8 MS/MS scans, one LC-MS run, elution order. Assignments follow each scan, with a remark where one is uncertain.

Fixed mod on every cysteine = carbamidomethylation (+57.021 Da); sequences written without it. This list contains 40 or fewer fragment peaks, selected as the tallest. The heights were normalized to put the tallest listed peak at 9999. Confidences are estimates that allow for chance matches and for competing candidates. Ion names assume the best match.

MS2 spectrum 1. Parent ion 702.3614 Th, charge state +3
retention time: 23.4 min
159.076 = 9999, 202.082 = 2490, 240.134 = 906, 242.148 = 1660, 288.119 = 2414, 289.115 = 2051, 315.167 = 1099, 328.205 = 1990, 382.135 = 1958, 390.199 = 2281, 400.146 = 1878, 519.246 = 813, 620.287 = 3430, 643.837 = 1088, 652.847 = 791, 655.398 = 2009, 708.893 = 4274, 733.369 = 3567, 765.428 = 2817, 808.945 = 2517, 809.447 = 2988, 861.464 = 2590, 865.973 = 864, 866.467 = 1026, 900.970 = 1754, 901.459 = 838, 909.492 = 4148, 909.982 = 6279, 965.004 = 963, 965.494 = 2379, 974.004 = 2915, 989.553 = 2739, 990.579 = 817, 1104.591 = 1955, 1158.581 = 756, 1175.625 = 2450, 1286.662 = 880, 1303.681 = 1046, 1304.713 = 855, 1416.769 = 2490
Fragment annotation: 390.199 = y(3) +NEK; 519.246 = y(4) +E; 620.287 = y(5) +T; 733.369 = y(6) +L; 861.464 = y(7) +K; 989.553 = y(8) +K; 1104.591 = y(9) +D; 1175.625 = y(10) +A; 1303.681 = y(11) +Q; 1416.769 = y(12) +L; 708.893 = y(12)^2; 765.428 = y(13)^2 +I; 808.945 = y(14)^2 +S; 865.973 = y(15)^2 +N; 909.492 = y(16)^2 +S; 974.004 = y(17)^2 +E; 159.076 = b(2) +SA; 288.119 = b(3) +E; 1286.662 = y(11)-NH3; 643.837 = y(11)-NH3^2; 900.970 = y(16)-NH3^2; 965.004 = y(17)-H2O^2; 965.494 = y(17)-NH3^2; 202.082 = int. SN; 242.148 = int. LQ; 289.115 = int. SNS; 315.167 = int. NSI; 809.447 = y(14)^2 M+1; 866.467 = y(15)^2 M+1
Sequence: SAESNSILQADKKLTENEK [secure]
Theoretical neutral mass: 2104.0648 Da; Bonds covered: 15 of 18

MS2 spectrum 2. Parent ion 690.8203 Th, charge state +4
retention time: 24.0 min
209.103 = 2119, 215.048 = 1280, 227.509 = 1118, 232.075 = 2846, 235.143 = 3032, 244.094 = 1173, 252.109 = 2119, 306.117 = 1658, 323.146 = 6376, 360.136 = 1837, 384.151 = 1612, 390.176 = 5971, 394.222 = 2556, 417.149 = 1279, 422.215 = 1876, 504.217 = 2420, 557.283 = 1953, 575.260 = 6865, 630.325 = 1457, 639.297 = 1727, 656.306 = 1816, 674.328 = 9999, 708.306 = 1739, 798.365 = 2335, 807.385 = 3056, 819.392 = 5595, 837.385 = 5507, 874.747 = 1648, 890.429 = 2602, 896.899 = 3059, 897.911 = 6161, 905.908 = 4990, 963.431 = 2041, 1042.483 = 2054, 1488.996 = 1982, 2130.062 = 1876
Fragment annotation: 390.176 = y(3) +HAY; 504.217 = y(4) +N; 575.260 = y(5) +A; 674.328 = y(6) +V; 837.385 = y(7) +Y; 890.429 = y(18)^2; 232.075 = b(2) +AC; 360.136 = b(3) +Q; 417.149 = b(4) +G; 708.306 = b(6) +KY; 807.385 = b(7) +V; 905.908 = b(19)^2; 963.431 = b(9)-H2O; 896.899 = b(19)-H2O^2; 209.103 = int. HA; 244.094 = int. GGE; 252.109 = int. NH; 323.146 = int. ANH; 422.215 = int. VANH
Sequence: ACQGKYVSSGDKGAAGGESLYVANHAY [probable]
Theoretical neutral mass: 2759.2609 Da; Bonds covered: 12 of 26; Source protein: Fructose-bisphosphate aldolase (ALDOA, C0H9I1)

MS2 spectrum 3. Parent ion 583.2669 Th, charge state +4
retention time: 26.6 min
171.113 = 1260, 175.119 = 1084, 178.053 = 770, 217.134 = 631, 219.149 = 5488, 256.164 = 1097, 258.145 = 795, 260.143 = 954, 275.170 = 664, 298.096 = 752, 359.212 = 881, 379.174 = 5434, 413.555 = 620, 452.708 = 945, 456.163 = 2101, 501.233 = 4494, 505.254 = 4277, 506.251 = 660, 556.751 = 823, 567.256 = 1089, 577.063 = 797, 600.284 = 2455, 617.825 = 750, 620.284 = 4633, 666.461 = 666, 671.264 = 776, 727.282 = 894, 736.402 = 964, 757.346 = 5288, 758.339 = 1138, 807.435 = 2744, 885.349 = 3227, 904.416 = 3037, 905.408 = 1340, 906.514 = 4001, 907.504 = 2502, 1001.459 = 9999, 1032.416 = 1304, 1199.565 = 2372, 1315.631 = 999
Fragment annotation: 175.119 = y(1) +R; 505.254 = y(4) +ACV; 620.284 = y(5) +D; 757.346 = y(6) +H; 379.174 = y(6)^2; 904.416 = y(7) +F; 452.708 = y(7)^2; 1001.459 = y(8) +P; 501.233 = y(8)^2; 1199.565 = y(10) +PT; 600.284 = y(10)^2; 219.149 = a(2); 298.096 = int. CH; 456.163 = int. SACH
Sequence: VFSACHSQVDPTPFHDACVR [probable]
Theoretical neutral mass: 2329.0368 Da; Bonds covered: 7 of 19

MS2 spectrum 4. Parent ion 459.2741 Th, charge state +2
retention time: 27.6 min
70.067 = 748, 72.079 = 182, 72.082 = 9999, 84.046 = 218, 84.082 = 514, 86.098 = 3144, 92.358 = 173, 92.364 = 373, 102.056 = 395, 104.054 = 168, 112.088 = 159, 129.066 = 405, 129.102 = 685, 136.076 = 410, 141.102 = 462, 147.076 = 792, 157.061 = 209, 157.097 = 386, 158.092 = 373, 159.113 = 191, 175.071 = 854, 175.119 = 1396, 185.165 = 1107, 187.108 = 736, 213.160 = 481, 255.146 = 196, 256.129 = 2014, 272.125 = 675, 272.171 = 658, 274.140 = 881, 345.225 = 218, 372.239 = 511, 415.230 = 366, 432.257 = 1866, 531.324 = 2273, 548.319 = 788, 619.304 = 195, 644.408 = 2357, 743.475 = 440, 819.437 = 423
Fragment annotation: 175.119 = y(1) +R; 345.225 = y(3) +GL; 432.257 = y(4) +S; 531.324 = y(5) +V; 644.408 = y(6) +L; 743.475 = y(7) +V; 372.239 = y(7)^2; 175.071 = b(2) +SS; 274.140 = b(3) +V; 158.092 = y(1)-NH3; 415.230 = y(4)-NH3; 157.061 = b(2)-H2O; 256.129 = b(3)-H2O; 147.076 = a(2); 159.113 = int. SV-CO; 185.165 = int. VL-CO; 187.108 = int. SV; 213.160 = int. VL; 72.082 = immonium V; 86.098 = immonium L/I; 112.088 = immonium R-NH3
Sequence: SSVLVSGLR [secure]
Theoretical neutral mass: 916.5342 Da; Bonds covered: 6 of 8

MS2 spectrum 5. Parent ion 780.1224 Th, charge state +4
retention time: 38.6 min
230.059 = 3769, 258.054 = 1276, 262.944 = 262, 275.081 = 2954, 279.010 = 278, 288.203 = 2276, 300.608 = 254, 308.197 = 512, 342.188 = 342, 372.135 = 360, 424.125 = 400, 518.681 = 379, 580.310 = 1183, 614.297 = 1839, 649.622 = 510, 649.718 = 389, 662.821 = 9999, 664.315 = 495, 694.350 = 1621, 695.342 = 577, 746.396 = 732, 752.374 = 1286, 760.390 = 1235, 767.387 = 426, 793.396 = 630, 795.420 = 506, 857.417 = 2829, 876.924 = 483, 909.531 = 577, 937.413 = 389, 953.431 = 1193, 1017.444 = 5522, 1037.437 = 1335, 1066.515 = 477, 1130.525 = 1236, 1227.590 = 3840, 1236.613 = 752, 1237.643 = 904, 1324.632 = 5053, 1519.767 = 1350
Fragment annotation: 288.203 = y(2) +IR; 580.310 = y(4) +YE; 694.350 = y(5) +N; 857.417 = y(6) +Y; 1017.444 = y(7) +C; 1130.525 = y(8) +I; 1227.590 = y(9) +P; 614.297 = y(9)^2; 1324.632 = y(10) +P; 662.821 = y(10)^2; 275.081 = b(2) +CN; 372.135 = b(3) +P; 258.054 = b(2)-NH3; 308.197 = int. IPP
Sequence: CNPSVGLICHNKDQGIPPICYNYEIR [probable]
Theoretical neutral mass: 3116.4630 Da; Bonds covered: 10 of 25

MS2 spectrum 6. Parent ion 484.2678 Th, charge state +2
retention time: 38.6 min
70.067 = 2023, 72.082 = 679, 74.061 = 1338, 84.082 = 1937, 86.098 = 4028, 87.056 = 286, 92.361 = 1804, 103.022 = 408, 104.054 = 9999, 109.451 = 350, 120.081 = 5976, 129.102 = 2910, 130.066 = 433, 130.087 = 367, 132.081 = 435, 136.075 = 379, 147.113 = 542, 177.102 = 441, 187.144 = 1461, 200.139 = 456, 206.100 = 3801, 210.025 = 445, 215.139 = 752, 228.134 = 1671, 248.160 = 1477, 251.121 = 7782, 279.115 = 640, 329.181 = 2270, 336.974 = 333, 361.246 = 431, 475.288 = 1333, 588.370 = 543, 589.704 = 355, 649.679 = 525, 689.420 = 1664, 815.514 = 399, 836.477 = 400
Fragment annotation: 147.113 = y(1) +K; 248.160 = y(2) +T; 361.246 = y(3) +L; 475.288 = y(4) +N; 588.370 = y(5) +I; 689.420 = y(6) +T; 279.115 = b(2) +MF; 129.102 = y(1)-H2O; 130.087 = y(1)-NH3; 251.121 = a(2); 187.144 = int. TI-CO; 200.139 = int. IN-CO; 215.139 = int. TI; 228.134 = int. IN; 329.181 = int. TIN; 84.082 = immonium K-NH3; 86.098 = immonium L/I; 87.056 = immonium N; 104.054 = immonium M; 120.081 = immonium F
Sequence: MFTINLTK [uncertain]; or MFTLNLTK [uncertain]

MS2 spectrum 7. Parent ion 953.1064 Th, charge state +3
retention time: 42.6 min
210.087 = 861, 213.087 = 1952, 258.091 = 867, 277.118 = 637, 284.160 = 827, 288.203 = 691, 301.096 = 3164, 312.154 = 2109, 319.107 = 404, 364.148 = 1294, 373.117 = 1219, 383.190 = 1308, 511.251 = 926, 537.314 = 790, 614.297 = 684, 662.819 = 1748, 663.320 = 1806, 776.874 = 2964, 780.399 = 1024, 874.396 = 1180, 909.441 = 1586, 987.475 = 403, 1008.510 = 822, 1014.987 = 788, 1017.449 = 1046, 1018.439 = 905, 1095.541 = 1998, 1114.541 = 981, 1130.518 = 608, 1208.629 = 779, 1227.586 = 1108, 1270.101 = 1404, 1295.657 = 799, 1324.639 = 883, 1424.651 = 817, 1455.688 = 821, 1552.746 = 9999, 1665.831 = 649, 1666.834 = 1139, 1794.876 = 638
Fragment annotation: 537.314 = y(4); 780.399 = y(6) +NE; 909.441 = y(7) +E; 1008.510 = y(8) +V; 1095.541 = y(9) +S; 1208.629 = y(10) +L; 1295.657 = y(11) +S; 1455.688 = y(12) +C; 1552.746 = y(13) +P; 776.874 = y(13)^2; 1665.831 = y(14) +I; 1794.876 = y(15) +E; 1014.987 = y(17)^2 +SF; 1114.541 = y(19)^2 +AQ; 1270.101 = y(22)^2 +PDV; 319.107 = b(3) +ASC; 301.096 = b(3)-H2O; 213.087 = int. PD; 258.091 = int. CP; 277.118 = int. FE; 312.154 = int. PDV; 364.148 = int. SFE; 373.117 = int. CPD; 383.190 = int. PDVA; 511.251 = int. PDVAQ; 1666.834 = y(14) M+1
Sequence: ASCPDVAQSFEIPCSLSVENERYAK [secure]
Theoretical neutral mass: 2856.3058 Da; Bonds covered: 14 of 24

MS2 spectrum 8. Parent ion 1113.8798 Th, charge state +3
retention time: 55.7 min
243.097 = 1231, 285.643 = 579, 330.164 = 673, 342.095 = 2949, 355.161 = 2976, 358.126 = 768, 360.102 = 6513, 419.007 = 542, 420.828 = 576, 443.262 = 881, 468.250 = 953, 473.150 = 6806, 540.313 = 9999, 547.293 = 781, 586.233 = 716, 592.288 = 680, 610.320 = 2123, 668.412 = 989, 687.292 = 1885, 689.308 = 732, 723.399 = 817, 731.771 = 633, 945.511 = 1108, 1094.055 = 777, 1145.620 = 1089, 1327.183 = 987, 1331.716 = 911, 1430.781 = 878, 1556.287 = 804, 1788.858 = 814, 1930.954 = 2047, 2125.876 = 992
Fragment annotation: 443.262 = y(4); 540.313 = y(5) +P; 668.412 = y(6) +K; 945.511 = y(8) +NY; 1145.620 = y(10) +TV; 1331.716 = y(12) +GE; 1430.781 = y(13) +V; 1788.858 = y(16) +END; 1930.954 = y(18) +AA; 1327.183 = y(25)^2; 243.097 = b(2) +(+42.01)-AE; 358.126 = b(3) +D; 473.150 = b(4) +D; 586.233 = b(5) +L; 687.292 = b(6) +T; 330.164 = int. DLT; 342.095 = int. EDD-H2O; 355.161 = int. PEQ; 360.102 = int. EDD; 610.320 = int. PEQLAA
Sequence: (+42.01)-AEDDLTPEQLAAIAAENDVGETVNYKPPAQK [probable]
Theoretical neutral mass: 3338.6154 Da; Bonds covered: 14 of 30

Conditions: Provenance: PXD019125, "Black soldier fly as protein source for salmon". Organism: Salmo salar. The study tested how diets with graded levels of black soldier fly larvae meal or paste, replacing part of the protein of a fishmeal and plant protein control diet, affect gut health, immune response and the skin mucus proteome of pre-smolt Atlantic salmon. Seven diets (two controls, three larvae meal levels, two larvae paste levels) were fed to triplicate tanks for seven weeks, and skin mucus from three fish per diet was analysed by label-free proteomics. Skin mucus soluble protein (20 µg in PBS, pH 8 with ammonium bicarbonate) digested with trypsin overnight; nanoLC (Ultimate 3000) coupled to Q Exactive LC-MS/MS; MaxQuant label-free (MaxLFQ) quantification against salmon proteome. Cleaved with trypsin. Spectra were acquired by HCD fragmentation; the instrument was Q Exactive.